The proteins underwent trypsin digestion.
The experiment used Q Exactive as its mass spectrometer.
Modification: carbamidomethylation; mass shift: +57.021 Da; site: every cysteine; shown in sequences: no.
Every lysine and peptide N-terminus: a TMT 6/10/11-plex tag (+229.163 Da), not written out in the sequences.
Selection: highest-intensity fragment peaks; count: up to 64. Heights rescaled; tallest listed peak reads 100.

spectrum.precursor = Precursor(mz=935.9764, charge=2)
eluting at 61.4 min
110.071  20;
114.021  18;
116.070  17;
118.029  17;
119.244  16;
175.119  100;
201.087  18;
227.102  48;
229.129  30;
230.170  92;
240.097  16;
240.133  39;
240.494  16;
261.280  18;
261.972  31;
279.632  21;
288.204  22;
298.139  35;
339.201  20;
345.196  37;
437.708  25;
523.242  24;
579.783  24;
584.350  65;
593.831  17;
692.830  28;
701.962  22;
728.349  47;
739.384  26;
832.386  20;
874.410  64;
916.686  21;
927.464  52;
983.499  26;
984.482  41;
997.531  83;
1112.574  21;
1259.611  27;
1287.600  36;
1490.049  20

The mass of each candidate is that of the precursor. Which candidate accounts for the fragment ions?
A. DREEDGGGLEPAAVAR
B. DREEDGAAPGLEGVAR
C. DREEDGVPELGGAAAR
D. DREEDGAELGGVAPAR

A. A count of matched b and y ions gives 10 for A, 5 for B, 5 for C and 5 for D.

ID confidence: near certain, 99%
Peaks accounted for: y1 (175.12), int EP (227.10), y2-NH3 (229.13), whole tag (230.17), int PAA (240.13), int EPA (298.14), int PAAV (339.20), b1 (345.20), b8++ (523.24), b9++ (579.78), y6 (584.35), b11++ (692.83), b12++ (728.35), b5 (874.41), parent-NH3++ (927.46), y12 (1112.57), a10 (1259.61), b10 (1287.60)